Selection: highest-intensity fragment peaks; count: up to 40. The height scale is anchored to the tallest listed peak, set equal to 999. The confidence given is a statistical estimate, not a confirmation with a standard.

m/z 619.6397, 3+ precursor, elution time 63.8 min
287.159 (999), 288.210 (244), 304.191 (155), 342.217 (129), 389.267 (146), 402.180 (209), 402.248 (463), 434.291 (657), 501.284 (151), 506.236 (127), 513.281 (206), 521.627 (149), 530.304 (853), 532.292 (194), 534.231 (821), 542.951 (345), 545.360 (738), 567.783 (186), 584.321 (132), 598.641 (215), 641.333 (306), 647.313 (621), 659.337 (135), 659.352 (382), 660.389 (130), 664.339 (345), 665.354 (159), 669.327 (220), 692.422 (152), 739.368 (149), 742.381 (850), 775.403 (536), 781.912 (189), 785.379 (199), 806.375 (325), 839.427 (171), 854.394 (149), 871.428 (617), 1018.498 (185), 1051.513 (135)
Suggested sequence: DDFRIKFEM[+15.9949]EQNLR
Certainty: very high, 99%
Alternative assignments: none close
Mods: oxidation on M9
Calculated mass: 1855.8887 Da
Matched intensity: 52%
Cleavages seen: 9 of 13
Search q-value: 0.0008
Measured neutral mass: 1855.897 Da
Termini: one end was not made by the enzyme
Order not fixed by the main ion series: F3-R4, F7-E8, N12-R14
Peak identities: 402.25 y3 | 506.24 a4 | 513.28 y4-NH3 | 530.30 y4 | 534.23 b4 | 542.95 y12^3 | 641.33 y5-H2O | 647.31 b5 | 659.35 y5 | 742.38 y6-CH4SO | 775.40 b6 | 806.38 y6 | 871.43 y13^2 | 1018.50 y8-CH4SO | 1051.51 b8

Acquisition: The sample: organism: adeno-associated virus (recombinant vector); strain: AAV serotype 5; material: purified recombinant AAV vector preparation. Digestion was done with Asp-N. Tandem mass spectra were obtained on timsTOF fleX MALDI-2.